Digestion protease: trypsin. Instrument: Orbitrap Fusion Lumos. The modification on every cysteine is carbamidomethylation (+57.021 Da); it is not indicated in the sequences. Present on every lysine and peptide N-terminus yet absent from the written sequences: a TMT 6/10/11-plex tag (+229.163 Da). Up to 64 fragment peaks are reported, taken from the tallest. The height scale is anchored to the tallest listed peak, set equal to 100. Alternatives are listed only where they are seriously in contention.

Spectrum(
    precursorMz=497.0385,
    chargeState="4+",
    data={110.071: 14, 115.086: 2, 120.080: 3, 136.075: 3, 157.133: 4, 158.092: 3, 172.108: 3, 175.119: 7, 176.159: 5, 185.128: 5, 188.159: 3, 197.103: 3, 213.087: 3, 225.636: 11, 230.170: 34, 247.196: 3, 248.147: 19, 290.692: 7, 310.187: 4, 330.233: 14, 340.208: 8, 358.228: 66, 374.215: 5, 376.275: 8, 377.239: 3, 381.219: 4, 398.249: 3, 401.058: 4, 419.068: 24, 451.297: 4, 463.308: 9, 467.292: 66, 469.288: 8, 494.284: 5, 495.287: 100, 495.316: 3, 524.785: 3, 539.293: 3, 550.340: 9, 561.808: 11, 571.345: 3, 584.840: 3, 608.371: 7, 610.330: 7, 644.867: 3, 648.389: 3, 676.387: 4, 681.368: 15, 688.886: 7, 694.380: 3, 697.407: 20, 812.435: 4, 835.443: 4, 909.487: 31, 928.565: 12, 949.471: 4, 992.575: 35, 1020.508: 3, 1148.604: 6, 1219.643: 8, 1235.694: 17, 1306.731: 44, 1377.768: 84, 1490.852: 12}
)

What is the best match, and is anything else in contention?
QHIAALGRPDFSSK, confident, 99%

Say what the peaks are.
376.275 [y1 +K], 463.308 [y2 +S], 550.340 [y3 +S], 697.407 [y4 +F], 812.435 [y5 +D], 909.487 [y6 +P], 561.808 [y8(2+) +GR], 1235.694 [y9 +L], 1306.731 [y10 +A], 1377.768 [y11 +A], 1490.852 [y12 +I], 358.228 [b1 +Q], 495.287 [b2 +H], 248.147 [b2(2+)], 608.371 [b3 +I], 340.208 [b4(2+) +A], 644.867 [b10(2+)], 524.785 [y7-17(2+)], 330.233 [a1], 467.292 [a2], 157.133 [internal IA-28], 185.128 [internal IA], 213.087 [internal PD], 398.249 [internal ALGR], 110.071 [imm H], 120.080 [imm F], 230.170 [whole tag]

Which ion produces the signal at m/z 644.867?
It is b10(2+) at m/z 644.867: the first 10 residues (QHIAALGRPD), charge 2+.